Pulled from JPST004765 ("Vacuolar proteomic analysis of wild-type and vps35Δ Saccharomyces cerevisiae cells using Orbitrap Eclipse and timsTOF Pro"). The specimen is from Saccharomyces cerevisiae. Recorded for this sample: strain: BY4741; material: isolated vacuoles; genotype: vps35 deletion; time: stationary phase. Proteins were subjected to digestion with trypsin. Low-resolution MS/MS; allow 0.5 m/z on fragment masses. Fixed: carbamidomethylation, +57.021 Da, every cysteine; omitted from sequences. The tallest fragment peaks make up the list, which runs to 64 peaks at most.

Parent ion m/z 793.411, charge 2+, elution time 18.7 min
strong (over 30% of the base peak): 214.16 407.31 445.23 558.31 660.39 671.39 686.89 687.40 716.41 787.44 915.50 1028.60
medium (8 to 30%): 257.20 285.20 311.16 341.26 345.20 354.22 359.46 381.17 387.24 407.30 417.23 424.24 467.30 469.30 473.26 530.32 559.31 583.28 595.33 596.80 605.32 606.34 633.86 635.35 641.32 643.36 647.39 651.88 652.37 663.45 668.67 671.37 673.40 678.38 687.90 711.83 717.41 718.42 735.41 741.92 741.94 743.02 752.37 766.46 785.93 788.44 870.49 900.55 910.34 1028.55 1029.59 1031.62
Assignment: NVACIIQAGHDIFK (99%)
Modified residues: only the fixed ones
Formula: C70H112N20O20S
Calculated monoisotopic mass: 1584.8082 Da
Cleavages seen: 8 of 13
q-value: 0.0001
Organism: Saccharomyces cerevisiae
Precursor neutral mass: 1584.807 Da
Residues whose order the peaks leave open: N1-V2, G9-D11, I12-K14
Fragment ions:
ion	m/z
b_2	214.16
a_3	257.20
b_3	285.20
y_3	407.31
a_4	417.23
b_4	445.23
a_5	530.32
b_5	558.31
b_5 iso1	559.31
a_6	643.36
b_6	671.39
y_12 2+	686.89
y_6	716.41
y_6 iso1	717.41
y_7	787.44
y_7 iso1	788.44
b_8	870.49
y_8	915.50
y_9	1028.60
y_9 iso1	1029.59